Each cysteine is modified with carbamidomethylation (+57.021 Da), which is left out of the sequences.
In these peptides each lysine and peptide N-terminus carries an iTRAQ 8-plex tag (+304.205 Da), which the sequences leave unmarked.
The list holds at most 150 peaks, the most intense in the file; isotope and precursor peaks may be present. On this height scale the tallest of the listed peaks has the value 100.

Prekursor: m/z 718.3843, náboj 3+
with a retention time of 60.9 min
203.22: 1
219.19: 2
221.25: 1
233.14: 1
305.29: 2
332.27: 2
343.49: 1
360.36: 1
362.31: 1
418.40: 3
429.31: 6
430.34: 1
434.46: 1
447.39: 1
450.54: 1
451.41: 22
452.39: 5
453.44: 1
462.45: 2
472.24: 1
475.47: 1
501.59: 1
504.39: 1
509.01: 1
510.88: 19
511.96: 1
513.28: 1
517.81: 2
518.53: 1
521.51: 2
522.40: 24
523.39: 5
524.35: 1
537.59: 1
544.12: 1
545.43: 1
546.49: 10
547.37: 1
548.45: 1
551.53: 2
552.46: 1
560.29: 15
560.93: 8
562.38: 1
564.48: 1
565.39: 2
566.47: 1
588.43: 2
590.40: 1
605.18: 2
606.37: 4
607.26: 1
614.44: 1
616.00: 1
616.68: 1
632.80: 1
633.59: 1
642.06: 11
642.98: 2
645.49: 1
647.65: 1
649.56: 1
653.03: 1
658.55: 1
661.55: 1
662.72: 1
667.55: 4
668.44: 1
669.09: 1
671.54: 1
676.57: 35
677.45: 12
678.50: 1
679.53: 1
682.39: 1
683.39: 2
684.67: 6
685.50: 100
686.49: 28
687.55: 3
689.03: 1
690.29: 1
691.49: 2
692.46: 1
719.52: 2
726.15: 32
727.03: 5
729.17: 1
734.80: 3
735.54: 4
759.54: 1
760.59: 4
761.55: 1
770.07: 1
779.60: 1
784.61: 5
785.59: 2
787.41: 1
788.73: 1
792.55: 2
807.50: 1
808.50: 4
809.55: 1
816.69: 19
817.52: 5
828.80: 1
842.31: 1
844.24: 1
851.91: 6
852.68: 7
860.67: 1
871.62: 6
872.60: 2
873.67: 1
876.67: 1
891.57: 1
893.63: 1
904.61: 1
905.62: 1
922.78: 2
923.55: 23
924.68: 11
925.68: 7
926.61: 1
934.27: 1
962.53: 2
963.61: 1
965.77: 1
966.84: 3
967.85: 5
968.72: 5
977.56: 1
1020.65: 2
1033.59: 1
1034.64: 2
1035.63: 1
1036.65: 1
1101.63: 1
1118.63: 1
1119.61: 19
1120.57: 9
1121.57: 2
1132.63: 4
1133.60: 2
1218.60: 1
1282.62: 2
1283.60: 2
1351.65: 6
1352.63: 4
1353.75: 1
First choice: LM(+15.99)NEDPVYSVYAK
Probability correct: 0.99
Competing matches: -
Error: -1.2 ppm
Backbone bonds with an ion: 11 of 12
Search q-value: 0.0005
Observed mass: 2152.131 Da
Order not fixed by the main ion series: N3-E4
Assigned peaks:
y_3 685.50
b_9-H2O^2+ 676.57
b_10-H2O^2+ 726.15
y_3 M+1 686.49
y_2 522.40
b_5 923.55
y_1 451.41
b_6^2+ 510.88
b_7 1119.61
b_11^2+ 816.69
b_7^2+ 560.29
b_8^2+ 642.06
b_5 M+1 924.68
b_7 M+1 1120.57
b_9-H2O 1351.65
y_5 871.62
b_12^2+ 851.91
y_1 M+1 452.39
y_2 M+1 523.39
y_4 784.61
y_3-H2O 667.55
b_9-H2O M+1 1352.63
b_4 808.50
b_1 418.40
b_7-H2O^2+ 551.53
b_2 565.39
b_8 1282.62
b_8 M+1 1283.60
y_6^2+ 517.81
y_5 M+1 872.60
y_4 M+1 785.59
y_3-H2O M+1 668.44
b_2 M+1 566.47
b_4 M+1 809.55

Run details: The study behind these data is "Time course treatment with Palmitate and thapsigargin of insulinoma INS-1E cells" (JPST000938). The origin of the sample is Rattus rattus. Sample details: material: INS-1E insulinoma cells; strain: INS-1E. The enzyme used for digestion was trypsin. Run on LTQ Orbitrap Velos, fragmented with CID. Fragment tolerance: 0.5 m/z.